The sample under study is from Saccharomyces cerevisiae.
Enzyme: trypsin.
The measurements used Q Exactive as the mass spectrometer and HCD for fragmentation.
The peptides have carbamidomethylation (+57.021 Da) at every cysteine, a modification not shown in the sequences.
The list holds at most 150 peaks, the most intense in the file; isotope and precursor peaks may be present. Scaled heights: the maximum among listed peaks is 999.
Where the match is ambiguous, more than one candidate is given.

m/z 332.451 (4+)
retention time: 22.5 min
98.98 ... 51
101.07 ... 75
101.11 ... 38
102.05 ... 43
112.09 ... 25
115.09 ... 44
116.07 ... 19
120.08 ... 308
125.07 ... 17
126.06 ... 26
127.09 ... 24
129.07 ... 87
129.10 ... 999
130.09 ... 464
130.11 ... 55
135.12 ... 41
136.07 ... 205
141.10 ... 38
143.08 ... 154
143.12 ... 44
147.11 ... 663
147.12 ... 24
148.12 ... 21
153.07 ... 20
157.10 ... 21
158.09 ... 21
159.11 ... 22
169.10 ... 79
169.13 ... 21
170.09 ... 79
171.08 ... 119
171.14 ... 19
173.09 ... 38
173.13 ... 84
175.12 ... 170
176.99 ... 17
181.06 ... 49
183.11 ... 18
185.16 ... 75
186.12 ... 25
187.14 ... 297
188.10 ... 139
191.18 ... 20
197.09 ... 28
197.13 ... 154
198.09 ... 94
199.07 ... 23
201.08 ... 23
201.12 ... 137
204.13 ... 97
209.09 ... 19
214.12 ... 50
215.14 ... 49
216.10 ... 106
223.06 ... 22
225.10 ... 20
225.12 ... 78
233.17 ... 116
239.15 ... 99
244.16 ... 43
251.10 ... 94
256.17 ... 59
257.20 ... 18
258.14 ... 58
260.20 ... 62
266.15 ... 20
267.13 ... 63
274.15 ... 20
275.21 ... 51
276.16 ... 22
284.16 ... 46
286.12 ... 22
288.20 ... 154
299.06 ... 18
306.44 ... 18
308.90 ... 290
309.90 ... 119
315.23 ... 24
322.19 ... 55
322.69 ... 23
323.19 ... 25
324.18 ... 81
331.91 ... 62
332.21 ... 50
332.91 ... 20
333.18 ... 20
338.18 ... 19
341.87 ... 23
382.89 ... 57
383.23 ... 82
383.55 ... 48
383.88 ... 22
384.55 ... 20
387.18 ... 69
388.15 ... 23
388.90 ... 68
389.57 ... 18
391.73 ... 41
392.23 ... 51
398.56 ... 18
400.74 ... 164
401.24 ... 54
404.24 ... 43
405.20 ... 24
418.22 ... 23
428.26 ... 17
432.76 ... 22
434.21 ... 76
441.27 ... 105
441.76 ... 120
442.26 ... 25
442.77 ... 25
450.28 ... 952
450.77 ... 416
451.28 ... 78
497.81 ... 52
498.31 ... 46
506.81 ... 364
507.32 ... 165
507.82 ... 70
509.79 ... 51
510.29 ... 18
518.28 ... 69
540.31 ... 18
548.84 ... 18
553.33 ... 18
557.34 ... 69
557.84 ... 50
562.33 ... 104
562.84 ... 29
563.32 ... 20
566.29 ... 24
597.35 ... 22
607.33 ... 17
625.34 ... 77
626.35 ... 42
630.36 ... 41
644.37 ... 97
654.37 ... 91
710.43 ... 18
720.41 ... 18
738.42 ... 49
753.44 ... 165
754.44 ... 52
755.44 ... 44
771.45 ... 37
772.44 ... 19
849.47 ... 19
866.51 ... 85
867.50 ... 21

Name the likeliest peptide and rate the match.
VNTLVRPNGTKK (99%)

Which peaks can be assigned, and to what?
101.11 -> imm. K, 112.09 -> imm. R-NH3, 129.10 -> y1-H2O, 130.09 -> y1-NH3, 130.11 -> y1-H2O iso1, 147.11 -> y1, 148.12 -> y1 iso1, 183.11 -> y5³⁺, 186.12 -> a2, 197.09 -> b2-NH3, 214.12 -> b2, 257.20 -> y2-H2O, 275.21 -> y2, 391.73 -> y7-H2O²⁺, 392.23 -> y7-NH3²⁺, 400.74 -> y7²⁺, 401.24 -> y7²⁺ iso1, 441.27 -> y8-H2O²⁺, 441.76 -> y8-NH3²⁺, 442.26 -> y8-NH3²⁺ iso1, 442.77 -> y8-NH3²⁺ iso2, 450.28 -> y8²⁺, 450.77 -> y8²⁺ iso1, 451.28 -> y8²⁺ iso2, 497.81 -> y9-H2O²⁺, 498.31 -> y9-NH3²⁺, 506.81 -> y9²⁺, 518.28 -> b10-NH3²⁺, 548.84 -> y10-NH3²⁺, 557.34 -> y10²⁺, 557.84 -> y10²⁺ iso1, 644.37 -> y6

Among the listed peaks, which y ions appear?
y1, y2, y5, y6, y7, y8, y9 and y10.